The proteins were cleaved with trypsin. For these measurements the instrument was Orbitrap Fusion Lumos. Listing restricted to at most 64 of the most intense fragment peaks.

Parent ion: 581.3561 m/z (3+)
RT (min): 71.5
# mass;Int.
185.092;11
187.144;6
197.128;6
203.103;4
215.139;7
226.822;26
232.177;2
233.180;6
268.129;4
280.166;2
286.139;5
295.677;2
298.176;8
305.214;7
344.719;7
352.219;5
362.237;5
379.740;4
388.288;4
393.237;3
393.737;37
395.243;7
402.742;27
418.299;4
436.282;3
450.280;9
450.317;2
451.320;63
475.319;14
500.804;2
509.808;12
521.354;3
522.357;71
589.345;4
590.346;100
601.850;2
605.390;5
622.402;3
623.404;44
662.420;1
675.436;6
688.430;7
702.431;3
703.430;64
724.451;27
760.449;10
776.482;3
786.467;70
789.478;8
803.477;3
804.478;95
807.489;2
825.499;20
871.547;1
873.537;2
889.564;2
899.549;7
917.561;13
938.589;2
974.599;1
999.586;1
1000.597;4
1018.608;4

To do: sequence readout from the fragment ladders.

Precursor neutral mass is 1741.046 Da (m/z 581.3561, charge state 3+).

y-ion ladder, read starting at the C-terminus, from H2O plus a proton (19.018):
y1 451.320: +432.302 = K(+304.21)
y2 522.357: +71.037 = A
y3 623.404: +101.047 = T
y4 724.451: +101.047 = T
y5 825.499: +101.048 = T
y6 938.589: +113.090 = L/I
Subtract the last y ion from the whole peptide (MH+): 803.46 = an unassigned stretch

b ladder from the N-terminus, baseline proton = 1.007:
b1 362.237: +361.230 = G with the terminal +304.21
b2 475.319: +113.082 = L/I
b3 590.346: +115.027 = D
b4 703.430: +113.084 = L/I
b5 804.478: +101.048 = T
b6 917.561: +113.083 = L/I
b7 1018.608: +101.047 = T

The sequence assigned to this spectrum is [TMTpro]-GLDITITTTAK[TMTpro], and its computed mass is 1741.048 Da. The steps do not tell L from I, so the letters chosen there are not shown by the ladders.

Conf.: 99%
Ion assignments: 590.346 [b3], 804.478 [b5], 522.357 [y2], 786.467 [b5-H2O], 703.430 [b4], 451.320 [y1], 623.404 [y3], 724.451 [y4], 825.499 [y5], 475.319 [b2], 917.561 [b6], 185.092 [internal-TT-H2O], 305.214 [cleaved tag], 899.549 [b6-H2O], 215.139 [internal-IT], 187.144 [internal-IT-CO], 197.128 [internal-IT-H2O], 675.436 [a4], 362.237 [b1], 605.390 [y3-H2O], 203.103 [internal-TT], 1018.608 [b7], 1000.597 [b7-H2O], 776.482 [a5], 889.564 [a6], 807.489 [y5-H2O], 938.589 [y6]